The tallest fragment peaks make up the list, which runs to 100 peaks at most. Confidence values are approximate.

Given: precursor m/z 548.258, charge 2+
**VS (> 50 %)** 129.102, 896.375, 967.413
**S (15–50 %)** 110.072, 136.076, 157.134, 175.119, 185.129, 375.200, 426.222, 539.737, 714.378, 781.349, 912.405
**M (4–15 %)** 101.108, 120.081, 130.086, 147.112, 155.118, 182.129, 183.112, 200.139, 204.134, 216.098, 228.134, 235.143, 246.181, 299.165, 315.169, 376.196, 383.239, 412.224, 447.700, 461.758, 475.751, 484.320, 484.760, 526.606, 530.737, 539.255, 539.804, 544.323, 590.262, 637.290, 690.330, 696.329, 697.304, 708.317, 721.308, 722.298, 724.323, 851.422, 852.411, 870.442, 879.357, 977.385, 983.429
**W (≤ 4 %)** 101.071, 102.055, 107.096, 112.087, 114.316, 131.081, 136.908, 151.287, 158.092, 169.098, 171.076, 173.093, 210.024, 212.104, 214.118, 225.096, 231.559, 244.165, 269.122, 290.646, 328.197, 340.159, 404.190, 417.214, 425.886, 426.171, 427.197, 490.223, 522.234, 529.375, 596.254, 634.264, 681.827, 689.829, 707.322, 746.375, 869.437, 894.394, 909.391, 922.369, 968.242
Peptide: KADGSFDAER
Match confidence: 99%
Mods: none | Molecular formula: C45H70N14O18 | Bonds covered: 8 of 9 | Protein: Periplasmic chaperone PpiD (C7S16_1043, A0AAW9CT70) | Residues: 129-138 | Organism: Burkholderia thailandensis | Neutral mass: 1094.501 Da
Fragment annotation: y1 175.119 | y3 375.200 | y4 490.223 | y5 637.290 | y6 724.323 | y7 781.349 | y8 896.375 | y9 967.413 | b2 200.139 | b3 315.169 | b7 721.308 | y1-NH3 158.092 | y8-NH3 879.357 | b2-H2O 182.129 | b2-NH3 183.112 | a1 101.108 | p-H2O++ 539.255 | p-NH3++ 539.737 | imm E 102.055 | imm R-NH3 112.087 | imm F 120.081

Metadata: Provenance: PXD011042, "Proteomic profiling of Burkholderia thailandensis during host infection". Species in the dataset: Homo sapiens and Burkholderia thailandensis. Conditions of this sample: extract: total lysate (input); fraction: gel band 9. The peptides come from proteins digested with trypsin. Run on Q Exactive.